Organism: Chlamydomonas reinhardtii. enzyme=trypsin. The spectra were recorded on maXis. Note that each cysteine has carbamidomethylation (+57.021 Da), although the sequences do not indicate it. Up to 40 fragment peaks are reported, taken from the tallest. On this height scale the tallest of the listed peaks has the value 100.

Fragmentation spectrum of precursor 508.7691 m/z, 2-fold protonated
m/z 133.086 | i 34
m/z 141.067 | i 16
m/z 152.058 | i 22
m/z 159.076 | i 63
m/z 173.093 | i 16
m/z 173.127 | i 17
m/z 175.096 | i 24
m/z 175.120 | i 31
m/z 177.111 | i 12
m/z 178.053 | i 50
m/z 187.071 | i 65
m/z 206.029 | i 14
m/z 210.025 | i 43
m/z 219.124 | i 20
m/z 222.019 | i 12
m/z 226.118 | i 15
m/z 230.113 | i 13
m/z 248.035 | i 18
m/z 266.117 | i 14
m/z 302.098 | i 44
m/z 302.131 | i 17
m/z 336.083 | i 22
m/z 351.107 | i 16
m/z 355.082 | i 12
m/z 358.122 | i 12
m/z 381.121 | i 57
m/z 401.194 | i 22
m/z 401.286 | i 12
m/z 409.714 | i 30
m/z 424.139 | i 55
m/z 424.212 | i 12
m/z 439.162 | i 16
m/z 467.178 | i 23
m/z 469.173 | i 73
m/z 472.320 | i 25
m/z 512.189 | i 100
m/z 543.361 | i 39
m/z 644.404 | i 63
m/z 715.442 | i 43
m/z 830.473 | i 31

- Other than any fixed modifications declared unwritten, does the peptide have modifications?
  Negative.

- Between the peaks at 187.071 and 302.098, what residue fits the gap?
  It works out to 115.027, which fits aspartate (D) (residue mass 115.027).

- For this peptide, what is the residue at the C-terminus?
  It is arginine (R).

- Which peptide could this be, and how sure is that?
  DADATAALLR [0.99]

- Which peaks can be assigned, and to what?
  a2	159.076
y1	175.120
b2	187.071
b3	302.098
y3	401.286
y4	472.320
y5	543.361
y6	644.404
y7	715.442
y8	830.473